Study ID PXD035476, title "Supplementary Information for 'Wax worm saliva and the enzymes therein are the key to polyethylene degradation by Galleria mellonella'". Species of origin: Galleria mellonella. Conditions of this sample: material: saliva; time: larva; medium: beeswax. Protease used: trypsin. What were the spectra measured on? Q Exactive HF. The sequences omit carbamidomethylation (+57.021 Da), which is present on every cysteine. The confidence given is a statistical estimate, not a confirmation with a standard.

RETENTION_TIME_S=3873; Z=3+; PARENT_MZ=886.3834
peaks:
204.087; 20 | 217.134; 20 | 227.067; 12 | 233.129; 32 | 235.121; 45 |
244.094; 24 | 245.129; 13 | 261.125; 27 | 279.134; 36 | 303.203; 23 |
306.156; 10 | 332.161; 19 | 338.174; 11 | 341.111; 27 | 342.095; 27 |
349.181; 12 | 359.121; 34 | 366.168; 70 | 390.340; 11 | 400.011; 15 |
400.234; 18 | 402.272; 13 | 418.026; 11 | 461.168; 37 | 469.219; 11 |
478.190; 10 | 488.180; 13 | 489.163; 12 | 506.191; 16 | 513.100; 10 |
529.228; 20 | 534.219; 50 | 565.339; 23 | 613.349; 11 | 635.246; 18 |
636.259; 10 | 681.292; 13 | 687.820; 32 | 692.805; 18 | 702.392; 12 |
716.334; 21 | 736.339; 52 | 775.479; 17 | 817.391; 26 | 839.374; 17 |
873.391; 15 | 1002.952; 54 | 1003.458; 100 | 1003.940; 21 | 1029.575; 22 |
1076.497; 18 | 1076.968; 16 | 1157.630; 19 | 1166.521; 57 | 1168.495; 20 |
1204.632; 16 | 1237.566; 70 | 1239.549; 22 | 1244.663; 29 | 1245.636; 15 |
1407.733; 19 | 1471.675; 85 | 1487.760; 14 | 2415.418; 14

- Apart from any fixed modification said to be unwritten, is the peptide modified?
  No modifications to list.

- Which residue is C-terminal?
  Arginine, written R.

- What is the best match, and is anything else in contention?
  QDDFFPYASDPHAYWTGYFSSR
Estimated probability: 99%
Close rivals: n/a

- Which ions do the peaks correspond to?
  1003.458 y8+, 1471.675 y12+, 1237.566 y10+, 1166.521 y9+, 1002.952 y17++, 736.339 y12++, 534.219 PYASD internal, 235.121 PH internal, 359.121 b3+, 233.129 PY-CO internal, 687.820 y11++, 341.111 b3-H2O+, 261.125 PY internal, 342.095 b3-NH3+, 817.391 y7+, 244.094 b2+, 716.334 y6+, 332.161 y3-NH3+, 1076.497 y18++, 635.246 b5-H2O+, 506.191 b4+, 245.129 y2-NH3+, 488.180 b4-H2O+, 489.163 b4-NH3+, 227.067 b2-NH3+, 349.181 y3+, 469.219 PHAY internal, 306.156 PHA internal

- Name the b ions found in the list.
  b2, b3 and b4.

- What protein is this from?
  Alpha-mannosidase (LOC113511409, A0ABM3MAW4), residues 357 to 378.

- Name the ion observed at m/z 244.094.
  The ion at m/z 244.094 is b2+, corresponding to the first 2 residues (QD), charge 1+.

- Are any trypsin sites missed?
  None were missed.